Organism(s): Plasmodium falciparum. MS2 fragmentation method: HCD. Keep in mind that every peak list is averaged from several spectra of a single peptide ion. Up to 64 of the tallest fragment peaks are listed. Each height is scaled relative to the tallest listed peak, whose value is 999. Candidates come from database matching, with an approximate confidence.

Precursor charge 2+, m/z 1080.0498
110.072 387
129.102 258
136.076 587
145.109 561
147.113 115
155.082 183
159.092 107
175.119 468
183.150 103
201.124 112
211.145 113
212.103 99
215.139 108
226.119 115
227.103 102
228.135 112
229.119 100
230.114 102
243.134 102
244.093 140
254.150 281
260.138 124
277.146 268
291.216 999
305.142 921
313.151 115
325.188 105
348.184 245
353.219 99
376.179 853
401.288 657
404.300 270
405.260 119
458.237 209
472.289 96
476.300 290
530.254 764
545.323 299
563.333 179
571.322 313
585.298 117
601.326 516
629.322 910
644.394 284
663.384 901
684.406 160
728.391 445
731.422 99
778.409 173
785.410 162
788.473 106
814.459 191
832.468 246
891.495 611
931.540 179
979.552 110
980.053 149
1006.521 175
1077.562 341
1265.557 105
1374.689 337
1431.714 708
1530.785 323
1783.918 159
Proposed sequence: (+144.10)-C(+57.02)APGVVGPAEADIDFDIIR
How sure: 99%
Modifications: an iTRAQ 4-plex tag on the N-terminus and carbamidomethylation on C1 | Formula: C92[13C]3H151N24[15N]O30S | Intensity explained: 62% | Stretches of unproven order: P3-G4, P8-E10, F15-D16
Peaks accounted for: {"y1": 175.119, "y3": 401.288, "y5": 663.384, "y6": 778.409, "y7": 891.495, "y8": 1006.521, "y9": 1077.562, "y12": 1374.689, "y13": 1431.714, "y14": 1530.785, "y17": 1783.918, "b1": 305.142, "b2": 376.179, "b4": 530.254, "b5": 629.322, "b6": 728.391, "b7": 785.410, "a1": 277.146, "a2": 348.184, "a5": 601.326, "int PG": 155.082, "int DI-CO": 201.124, "int APG": 226.119, "int DI": 229.119, "int PGV": 254.150, "int APGV": 325.188, "int PGVV": 353.219, "tag ion": 145.109}